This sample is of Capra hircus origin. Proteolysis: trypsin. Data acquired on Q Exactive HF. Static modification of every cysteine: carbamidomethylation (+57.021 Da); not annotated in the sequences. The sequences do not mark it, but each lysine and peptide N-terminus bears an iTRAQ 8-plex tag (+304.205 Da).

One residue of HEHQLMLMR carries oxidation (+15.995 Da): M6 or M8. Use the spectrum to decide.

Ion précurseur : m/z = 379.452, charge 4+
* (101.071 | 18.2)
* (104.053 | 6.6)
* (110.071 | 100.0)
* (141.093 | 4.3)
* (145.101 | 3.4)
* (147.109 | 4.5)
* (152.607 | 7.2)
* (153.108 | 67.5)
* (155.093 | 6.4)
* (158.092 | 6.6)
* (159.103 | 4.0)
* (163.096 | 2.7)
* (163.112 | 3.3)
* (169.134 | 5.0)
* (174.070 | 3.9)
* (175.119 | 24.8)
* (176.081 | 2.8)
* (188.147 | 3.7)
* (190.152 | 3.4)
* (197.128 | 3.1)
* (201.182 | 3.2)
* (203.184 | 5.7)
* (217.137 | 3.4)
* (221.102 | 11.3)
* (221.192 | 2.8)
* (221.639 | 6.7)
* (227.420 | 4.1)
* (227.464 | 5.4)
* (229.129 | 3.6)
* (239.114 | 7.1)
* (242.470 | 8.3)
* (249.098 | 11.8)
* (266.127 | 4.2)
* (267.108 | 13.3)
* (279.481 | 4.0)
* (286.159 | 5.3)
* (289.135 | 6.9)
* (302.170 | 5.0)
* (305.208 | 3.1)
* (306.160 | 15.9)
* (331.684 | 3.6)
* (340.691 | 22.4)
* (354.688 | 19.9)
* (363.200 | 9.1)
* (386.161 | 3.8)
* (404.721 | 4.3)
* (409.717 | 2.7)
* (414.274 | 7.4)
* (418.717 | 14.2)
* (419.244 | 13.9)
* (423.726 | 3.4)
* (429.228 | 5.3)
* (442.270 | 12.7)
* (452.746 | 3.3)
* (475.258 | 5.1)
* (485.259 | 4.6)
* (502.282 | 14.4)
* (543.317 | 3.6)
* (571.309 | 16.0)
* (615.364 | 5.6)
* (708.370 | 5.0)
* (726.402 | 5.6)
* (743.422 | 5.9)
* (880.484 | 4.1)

Modification at M6 explains y2+ at 306.160 and y3+ at 419.244; modification at M8 does not. Modified at M6: HEHQLM[Oxidation]LMR.

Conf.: almost certain
Fragment matches:
immonium Q: 101.071
immonium M: 104.053
immonium H: 110.071
y1-NH3+: 158.092
y1+: 175.119
b1++: 221.639
int. EH-CO: 239.114
int. EH-H2O: 249.098
int. EH: 267.108
b4+++: 279.481
b2++: 286.159
y2-NH3+: 289.135
y2+: 306.160
b3++: 354.688
b4-H2O++: 409.717
a1+: 414.274
b4++: 418.717
y3+: 419.244
b1+: 442.270
b5++: 475.258
y4-CH4SO+: 502.282
a2+: 543.317
b2+: 571.309
y5-CH4SO+: 615.364
b3+: 708.370
y6-CH4SO+: 743.422
y7-CH4SO+: 880.484